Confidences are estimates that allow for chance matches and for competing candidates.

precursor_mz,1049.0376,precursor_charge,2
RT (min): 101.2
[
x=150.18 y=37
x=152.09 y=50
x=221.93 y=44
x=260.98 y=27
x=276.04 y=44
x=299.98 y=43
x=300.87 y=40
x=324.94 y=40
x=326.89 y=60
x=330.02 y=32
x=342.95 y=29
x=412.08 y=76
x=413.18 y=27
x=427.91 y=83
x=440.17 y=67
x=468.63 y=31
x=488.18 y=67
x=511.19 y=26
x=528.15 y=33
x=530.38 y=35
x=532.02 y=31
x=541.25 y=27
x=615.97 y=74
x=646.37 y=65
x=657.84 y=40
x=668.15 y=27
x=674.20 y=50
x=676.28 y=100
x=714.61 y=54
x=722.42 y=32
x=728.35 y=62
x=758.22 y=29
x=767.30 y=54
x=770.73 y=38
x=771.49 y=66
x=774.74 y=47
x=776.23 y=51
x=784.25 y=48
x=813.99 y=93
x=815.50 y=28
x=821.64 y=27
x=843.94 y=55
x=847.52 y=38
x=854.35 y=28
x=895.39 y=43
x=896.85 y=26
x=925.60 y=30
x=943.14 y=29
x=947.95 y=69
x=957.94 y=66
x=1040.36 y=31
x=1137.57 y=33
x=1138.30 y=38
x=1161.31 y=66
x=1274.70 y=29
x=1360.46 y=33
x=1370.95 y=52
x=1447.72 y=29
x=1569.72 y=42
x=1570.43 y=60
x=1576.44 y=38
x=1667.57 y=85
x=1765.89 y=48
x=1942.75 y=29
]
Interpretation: [-17.0265]-QASGLAANASETALRGGEVVGR, 0.90
PTMs: cyclisation to pyroglutamate on the N-terminus; Theoretical neutral mass: 2096.0610 Da; Precursor mass error: -0.2 ppm; Cleavages seen: 9 of 21; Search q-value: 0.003; Observed mass: 2096.061 Da
What each peak is: [(326.89, "b4"), (412.08, "y4-H2O or a5"), (440.17, "b5"), (511.19, "b6"), (541.25, "y5-H2O"), (615.97, "y6"), (668.15, "a8"), (758.22, "y15²⁺"), (767.30, "b9"), (854.35, "b10"), (957.94, "y20²⁺"), (1667.57, "b18")]

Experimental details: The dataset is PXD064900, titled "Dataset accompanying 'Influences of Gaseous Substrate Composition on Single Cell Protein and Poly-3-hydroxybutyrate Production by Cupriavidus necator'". Material from Cupriavidus necator H16 was analysed. Proteolytic enzyme: trypsin. The instrument used was Orbitrap Fusion Lumos. Low-resolution MS/MS; allow 0.5 m/z on fragment masses.